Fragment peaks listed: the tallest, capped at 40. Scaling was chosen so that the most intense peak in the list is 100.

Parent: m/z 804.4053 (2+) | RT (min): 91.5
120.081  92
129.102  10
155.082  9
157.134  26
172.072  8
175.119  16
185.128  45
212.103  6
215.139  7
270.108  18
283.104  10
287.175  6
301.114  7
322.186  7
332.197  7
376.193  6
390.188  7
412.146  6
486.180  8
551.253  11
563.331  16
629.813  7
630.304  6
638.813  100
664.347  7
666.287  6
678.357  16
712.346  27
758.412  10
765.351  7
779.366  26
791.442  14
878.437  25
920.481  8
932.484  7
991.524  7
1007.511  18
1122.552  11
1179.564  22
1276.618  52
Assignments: 175.119 (y1) | 322.186 (y2) | 563.331 (y4) | 678.357 (y5) | 791.442 (y6) | 920.481 (y7) | 1007.511 (y8) | 1122.552 (y9) | 1179.564 (y10) | 1276.618 (y11) | 638.813 (y11^2) | 712.346 (y12^2) | 185.128 (b2) | 332.197 (b3) | 629.813 (y11-H2O^2) | 630.304 (y11-NH3^2) | 157.134 (a2) | 155.082 (PG internal) | 270.108 (PGD internal) | 486.180 (PGDSE internal) | 120.081 (imm. F)
Best hit: ALFPGDSEIDQLFR - 0.99
Modified residues: none | Elemental formula: C73H110N18O23 | Calculated monoisotopic mass: 1606.7991 Da | Mass error: -1.9 ppm | Share of listed intensity explained: 75% | Measured neutral mass: 1606.796 Da | Order not fixed by the main ion series: A1-L2, Q11-L12

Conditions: Source organism: Homo sapiens. Recorded for this sample: strain: HEK293; material: cell lysate; extract: GFP-Trap affinity pull-down. The protease used was trypsin. Spectra were acquired by HCD fragmentation; the instrument was Q Exactive HF-X.